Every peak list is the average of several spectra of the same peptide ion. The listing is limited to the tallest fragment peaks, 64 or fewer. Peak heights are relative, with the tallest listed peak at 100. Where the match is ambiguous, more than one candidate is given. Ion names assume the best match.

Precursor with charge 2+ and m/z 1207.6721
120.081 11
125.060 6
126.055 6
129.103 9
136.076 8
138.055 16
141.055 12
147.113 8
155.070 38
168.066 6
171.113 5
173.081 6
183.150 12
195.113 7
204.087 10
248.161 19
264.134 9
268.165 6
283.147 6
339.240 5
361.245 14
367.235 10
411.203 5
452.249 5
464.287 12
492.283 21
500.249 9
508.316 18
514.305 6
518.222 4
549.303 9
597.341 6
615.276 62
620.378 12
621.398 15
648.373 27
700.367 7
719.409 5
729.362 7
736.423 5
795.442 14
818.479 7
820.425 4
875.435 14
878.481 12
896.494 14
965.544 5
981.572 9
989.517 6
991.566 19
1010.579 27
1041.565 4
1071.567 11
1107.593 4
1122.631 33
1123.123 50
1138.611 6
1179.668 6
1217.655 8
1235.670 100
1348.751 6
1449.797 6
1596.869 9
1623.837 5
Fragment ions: 147.113 is y1 +K, 248.161 is y2 +T, 361.245 is y3 +L, 508.316 is y4 +F, 621.398 is y5 +I, 736.423 is y6 +D, 1041.565 is y9 +SFA, 1138.611 is y10 +P, 1235.670 is y11 +P, 1348.751 is y12 +I, 1449.797 is y13 +T, 1596.869 is y14 +F, 1122.631 is y21++, 171.113 is b2 +VA, 268.165 is b3 +P, 452.249 is b5 +PS, 549.303 is b6 +P, 719.409 is b8 +IG, 818.479 is b9 +V, 965.544 is b10 +F, 1179.668 is b12 +TI, 129.103 is y1-H2O, 1217.655 is y11-H2O, 367.235 is PIGV internal, 492.283 is PPSPI internal, 500.249 is PPSFA internal, 514.305 is PIGVF internal, 518.222 is PSFAD internal, 615.276 is PPSFAD internal, 120.081 is imm(F), 1123.123 is y21++ isotope
Peptide call: VAPPSPIGVFTIPPSFADIFLTK 0.99
Molecular formula: C118H180N24O30 | Calculated monoisotopic mass: 2413.3297 Da | Explained intensity: 57%

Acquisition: Origin (species): Escherichia coli. Precursors were fragmented using HCD.